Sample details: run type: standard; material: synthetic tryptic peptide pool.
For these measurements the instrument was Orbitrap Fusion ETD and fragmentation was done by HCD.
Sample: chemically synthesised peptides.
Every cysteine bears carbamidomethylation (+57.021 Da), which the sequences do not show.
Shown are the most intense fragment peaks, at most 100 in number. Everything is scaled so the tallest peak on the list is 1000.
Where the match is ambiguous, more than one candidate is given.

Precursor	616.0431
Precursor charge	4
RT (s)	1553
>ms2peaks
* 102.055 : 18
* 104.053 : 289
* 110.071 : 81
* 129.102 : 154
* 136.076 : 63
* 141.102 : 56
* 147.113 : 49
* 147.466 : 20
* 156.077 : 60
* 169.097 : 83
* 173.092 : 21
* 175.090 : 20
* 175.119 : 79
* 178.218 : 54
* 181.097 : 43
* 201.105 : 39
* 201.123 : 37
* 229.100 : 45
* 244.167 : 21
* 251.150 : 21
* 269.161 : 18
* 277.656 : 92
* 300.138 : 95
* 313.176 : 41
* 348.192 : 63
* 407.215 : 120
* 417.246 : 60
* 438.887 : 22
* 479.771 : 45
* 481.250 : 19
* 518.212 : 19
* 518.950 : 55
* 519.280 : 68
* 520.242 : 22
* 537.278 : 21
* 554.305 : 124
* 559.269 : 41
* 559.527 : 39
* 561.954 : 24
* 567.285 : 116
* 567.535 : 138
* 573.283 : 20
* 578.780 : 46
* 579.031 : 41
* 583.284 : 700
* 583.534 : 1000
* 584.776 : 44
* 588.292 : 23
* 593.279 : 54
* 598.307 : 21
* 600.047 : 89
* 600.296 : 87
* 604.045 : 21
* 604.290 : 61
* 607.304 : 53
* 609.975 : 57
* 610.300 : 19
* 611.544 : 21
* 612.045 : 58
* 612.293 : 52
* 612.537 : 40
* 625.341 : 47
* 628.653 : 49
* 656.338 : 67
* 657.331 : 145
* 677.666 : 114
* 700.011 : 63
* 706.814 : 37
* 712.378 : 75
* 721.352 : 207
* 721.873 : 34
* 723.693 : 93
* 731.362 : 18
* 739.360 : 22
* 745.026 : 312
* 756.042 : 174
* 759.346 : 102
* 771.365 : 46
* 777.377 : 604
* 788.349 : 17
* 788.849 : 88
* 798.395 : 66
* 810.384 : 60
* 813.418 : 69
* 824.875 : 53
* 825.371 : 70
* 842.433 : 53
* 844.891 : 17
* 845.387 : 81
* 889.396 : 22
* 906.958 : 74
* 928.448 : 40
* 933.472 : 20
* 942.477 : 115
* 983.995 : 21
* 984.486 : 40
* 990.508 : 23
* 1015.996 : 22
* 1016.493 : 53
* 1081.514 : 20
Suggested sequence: MPAMM(ox)AEELKKEQDTSAHLER [80%]; or MPAM(ox)MAEELKKEQDTSAHLER [15%]
The fragments leave the site open.
Neutral mass: 2460.143 Da
Ions assigned, assuming the first: immonium E 102.055, immonium M 104.053, immonium H 110.071, int. PA-CO 141.102, int. PA 169.097, y1+ 175.119, a2+ 201.105, b2+ 229.100, int. HL 251.150, y4++ 277.656, b3+ 300.138, y5++ 313.176, y7++ 407.215, y3+ 417.246, y12+++ 481.250, int. PAMM(ox)A 518.212, y13+++ 518.950, y13+++ M+1 519.280, y9-NH3++ 520.242, y4-NH3+ 537.278, y4+ 554.305, y14+++ 561.954, y20++++ 583.284, y20++++ M+1 583.534, y10++ 593.279, parent-CH4SO++++ 600.047, parent-CH4SO++++ M+1 600.296, parent-H2O++++ 611.544, y5+ 625.341, y16+++ 628.653, y11++ 657.331, y17+++ 677.666, y6+ 712.378, y19+++ 745.026, y20+++ 777.377, y7+ 813.418, b14++ 824.875, b14++ M+1 825.371, y14++ 842.433, y15++ 906.958, y8+ 928.448, y16-H2O++ 933.472, y16++ 942.477, y17-CH4SO++ 983.995, y17-CH4SO++ M+1 984.486, y17++ 1015.996, y18++ 1081.514